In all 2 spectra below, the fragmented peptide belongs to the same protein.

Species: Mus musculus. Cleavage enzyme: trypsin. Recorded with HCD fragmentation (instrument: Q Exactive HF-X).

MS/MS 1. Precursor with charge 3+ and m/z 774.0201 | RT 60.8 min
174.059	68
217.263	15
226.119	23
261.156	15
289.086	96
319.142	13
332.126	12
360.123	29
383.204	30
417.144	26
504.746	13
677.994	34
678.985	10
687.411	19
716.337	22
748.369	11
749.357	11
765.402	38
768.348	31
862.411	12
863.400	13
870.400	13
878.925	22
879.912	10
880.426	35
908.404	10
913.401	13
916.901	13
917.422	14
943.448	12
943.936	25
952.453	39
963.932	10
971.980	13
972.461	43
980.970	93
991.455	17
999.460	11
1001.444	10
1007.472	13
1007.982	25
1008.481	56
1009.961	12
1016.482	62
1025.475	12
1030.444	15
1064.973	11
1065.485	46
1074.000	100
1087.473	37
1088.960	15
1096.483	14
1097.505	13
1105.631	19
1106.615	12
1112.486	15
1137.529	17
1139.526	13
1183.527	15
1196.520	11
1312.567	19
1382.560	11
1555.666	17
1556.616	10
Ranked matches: {"(+42.01)-MDAGFFRGTSAEQDNRFSNK": "99%"}
Fragment ions: 174.059 (b1), 261.156 (y2), 289.086 (b2), 332.126 (a3), 360.123 (b3), 383.204 (y6²⁺), 417.144 (b4), 504.746 (y8²⁺), 677.994 (y18³⁺), 716.337 (y19³⁺), 748.369 (y6-NH3), 765.402 (y6), 768.348 (p-NH3³⁺), 862.411 (y7-H2O), 863.400 (y7-NH3), 878.925 (y15²⁺), 880.426 (y7), 913.401 (b16²⁺), 943.448 (y16-H2O²⁺), 943.936 (y16-NH3²⁺), 952.453 (y16²⁺), 972.461 (y17-NH3²⁺), 980.970 (y17²⁺), 991.455 (y8-NH3), 1007.472 (y18-H2O²⁺), 1007.982 (y18-NH3²⁺), 1008.481 (y8), 1016.482 (y18²⁺), 1030.444 (b18²⁺), 1065.485 (y19-NH3²⁺), 1074.000 (y19²⁺), 1087.473 (b19²⁺), 1112.486 (b10), 1137.529 (y9), 1183.527 (b11), 1312.567 (b12)

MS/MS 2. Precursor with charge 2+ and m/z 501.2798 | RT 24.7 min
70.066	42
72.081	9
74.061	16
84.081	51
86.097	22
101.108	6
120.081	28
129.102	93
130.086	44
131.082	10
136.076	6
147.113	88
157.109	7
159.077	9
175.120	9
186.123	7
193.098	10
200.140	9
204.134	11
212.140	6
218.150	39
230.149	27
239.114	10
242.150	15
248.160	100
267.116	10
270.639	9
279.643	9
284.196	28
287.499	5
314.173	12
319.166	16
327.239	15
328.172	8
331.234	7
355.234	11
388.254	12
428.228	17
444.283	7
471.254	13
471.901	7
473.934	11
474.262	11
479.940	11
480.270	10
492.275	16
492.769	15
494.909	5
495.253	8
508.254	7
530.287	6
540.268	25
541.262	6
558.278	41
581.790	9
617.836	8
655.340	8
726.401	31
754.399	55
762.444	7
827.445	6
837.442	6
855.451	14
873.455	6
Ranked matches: {"RWQSPVTK": "98%"}
Fragment ions: 70.066 (Imm-P), 72.081 (Imm-V), 74.061 (Imm-T), 84.081 (Imm-K-NH3), 101.108 (Imm-K), 129.102 (y1-H2O), 130.086 (y1-NH3), 147.113 (y1), 230.149 (y2-H2O), 248.160 (y2), 270.639 (b4-H2O²⁺), 279.643 (b4²⁺), 319.166 (b5-H2O²⁺), 328.172 (b5²⁺), 428.228 (b7²⁺), 444.283 (y4), 471.254 (b3), 492.275 (p-H2O²⁺), 492.769 (p-NH3²⁺), 530.287 (a4), 540.268 (b4-H2O), 558.278 (b4), 655.340 (b5), 726.401 (a6), 754.399 (b6), 827.445 (y7-H2O), 837.442 (b7-H2O), 855.451 (b7)

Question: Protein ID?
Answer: Serine/arginine repetitive matrix protein 1 (Srrm1, Q52KI8).

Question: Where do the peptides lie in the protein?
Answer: MDAGFFRGTSAEQDNRFSNK (1-20), RWQSPVTK (547-554).

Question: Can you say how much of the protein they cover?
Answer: 28 of its 946 residues (3%).